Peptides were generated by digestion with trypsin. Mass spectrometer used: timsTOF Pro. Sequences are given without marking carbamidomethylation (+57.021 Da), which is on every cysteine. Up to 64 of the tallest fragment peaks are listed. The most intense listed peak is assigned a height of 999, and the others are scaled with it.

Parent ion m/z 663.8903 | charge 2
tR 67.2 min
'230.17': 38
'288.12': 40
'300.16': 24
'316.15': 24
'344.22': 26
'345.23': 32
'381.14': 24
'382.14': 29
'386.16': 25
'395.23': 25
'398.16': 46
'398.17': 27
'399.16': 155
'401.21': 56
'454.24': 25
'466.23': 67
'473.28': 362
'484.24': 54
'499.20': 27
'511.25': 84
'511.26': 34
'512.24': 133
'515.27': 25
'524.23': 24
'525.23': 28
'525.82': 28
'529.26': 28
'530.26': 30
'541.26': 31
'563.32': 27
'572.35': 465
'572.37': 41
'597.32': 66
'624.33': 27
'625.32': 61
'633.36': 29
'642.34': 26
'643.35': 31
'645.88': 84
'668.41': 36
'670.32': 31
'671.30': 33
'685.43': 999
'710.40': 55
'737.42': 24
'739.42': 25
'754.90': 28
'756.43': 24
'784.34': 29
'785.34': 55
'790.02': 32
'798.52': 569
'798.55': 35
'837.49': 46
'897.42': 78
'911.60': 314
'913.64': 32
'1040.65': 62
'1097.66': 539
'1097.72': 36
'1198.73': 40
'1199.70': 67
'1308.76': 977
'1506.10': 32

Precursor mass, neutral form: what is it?
1325.766 Da, i.e. (m/z − 1.00728) × 2.

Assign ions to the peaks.
y3	345.23
y4	473.28
y5	572.35
y6	685.43
y7	798.52
y8	911.60
y9	1040.65
y10	1097.66
y11	1198.73
b5	529.26
b6	642.34
y6-17	668.41
b4-17	399.16
b5-18	511.25
b5-17	512.24
b6-18	624.33
b6-17	625.32
b7-18	737.42
int TGE	288.12
int GEL	300.16

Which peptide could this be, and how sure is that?
QTGELILVQGLR [0.99]

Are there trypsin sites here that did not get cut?
No missed cleavages.

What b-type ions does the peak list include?
b5 and b6.